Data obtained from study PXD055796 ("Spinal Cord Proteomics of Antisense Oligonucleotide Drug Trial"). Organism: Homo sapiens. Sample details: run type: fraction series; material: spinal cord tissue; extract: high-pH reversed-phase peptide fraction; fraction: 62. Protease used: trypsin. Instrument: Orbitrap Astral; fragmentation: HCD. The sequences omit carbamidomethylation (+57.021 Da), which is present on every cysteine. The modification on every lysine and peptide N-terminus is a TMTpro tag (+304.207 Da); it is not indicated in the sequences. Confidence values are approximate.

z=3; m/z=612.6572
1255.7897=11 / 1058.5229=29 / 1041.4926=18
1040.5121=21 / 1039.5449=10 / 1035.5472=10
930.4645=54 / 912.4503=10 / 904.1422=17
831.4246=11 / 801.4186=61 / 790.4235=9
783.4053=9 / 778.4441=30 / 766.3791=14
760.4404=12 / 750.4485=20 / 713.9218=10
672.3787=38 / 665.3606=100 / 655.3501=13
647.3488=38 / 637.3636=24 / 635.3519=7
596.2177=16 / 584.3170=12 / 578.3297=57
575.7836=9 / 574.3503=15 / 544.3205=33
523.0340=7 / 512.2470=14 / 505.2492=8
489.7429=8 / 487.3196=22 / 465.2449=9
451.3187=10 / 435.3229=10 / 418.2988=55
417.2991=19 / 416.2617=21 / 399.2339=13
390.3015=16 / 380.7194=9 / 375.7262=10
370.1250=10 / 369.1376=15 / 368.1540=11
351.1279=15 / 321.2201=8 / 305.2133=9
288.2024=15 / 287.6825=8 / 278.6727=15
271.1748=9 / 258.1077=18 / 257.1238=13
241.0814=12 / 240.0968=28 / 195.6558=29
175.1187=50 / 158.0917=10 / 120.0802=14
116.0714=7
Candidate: ICSLQEEQQQLR
Certainty: confident, 99%
Chemical formula: C70[13C]7H131N21[15N]2O26S
Calculated mass: 1834.9532 Da
Share of listed intensity explained: 67%
Bonds covered: 11 of 11
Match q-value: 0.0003
Source protein: RUN and FYVE domain-containing protein 1 (RUFY1, Q96T51)
Residues: 350-361
Neutral mass: 1834.950 Da
Order not shown by the fragments: none
What each peak is:
mz,ion
665.3606,b3
801.4186,y6
578.3297,b2
418.2988,b1
930.4645,y7
175.1187,y1
647.3488,b3-H2O
672.3787,y5
544.3205,y4
778.4441,b4
1058.5229,y8
240.0968,QE-H2O internal
637.3636,a3
1040.5121,y8-H2O
416.2617,y3
750.4485,a4
1041.4926,y8-NH3
258.1077,QE internal
390.3015,a1
288.2024,y2
655.3501,y5-NH3
399.2339,y3-NH3
257.1238,QQ internal
760.4404,b4-H2O
1035.5472,b6
158.0917,y1-NH3
912.4503,y7-H2O
271.1748,y2-NH3
783.4053,y6-H2O
305.2133,whole tag